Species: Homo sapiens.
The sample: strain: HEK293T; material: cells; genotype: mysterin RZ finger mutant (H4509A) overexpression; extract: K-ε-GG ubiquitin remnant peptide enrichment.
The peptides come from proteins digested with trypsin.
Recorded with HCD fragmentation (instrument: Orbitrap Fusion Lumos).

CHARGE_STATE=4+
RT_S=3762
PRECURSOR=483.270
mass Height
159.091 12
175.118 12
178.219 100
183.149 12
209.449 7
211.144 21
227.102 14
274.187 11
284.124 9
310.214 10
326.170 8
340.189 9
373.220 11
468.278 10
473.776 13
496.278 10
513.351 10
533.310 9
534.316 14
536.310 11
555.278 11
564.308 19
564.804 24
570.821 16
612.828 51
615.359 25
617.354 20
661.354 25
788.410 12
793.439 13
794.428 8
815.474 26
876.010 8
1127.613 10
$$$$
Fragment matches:
175.12 → y1
274.19 → y2
788.41 → y6
1127.61 → y8
564.31 → y8++
612.83 → y9++
661.35 → y10++
496.28 → b5
284.12 → internal-GPE
340.19 → internal-PEL
564.80 → y8++ M+1
Peptide candidates: {"VGPELLPPPK(+114.04)HTFEVR": "high, 90%"}
Mods: a diglycine remnant of ubiquitin on K10
Elemental formula: C89H140N24O24
Share of listed intensity explained: 33%
Cleavages seen: 7 of 15
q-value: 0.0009
Protein: DNA polymerase epsilon catalytic subunit A (POLE, Q07864)
Organism: Homo sapiens
Order taken from the database: V1-L5, P9-K10, H11-E14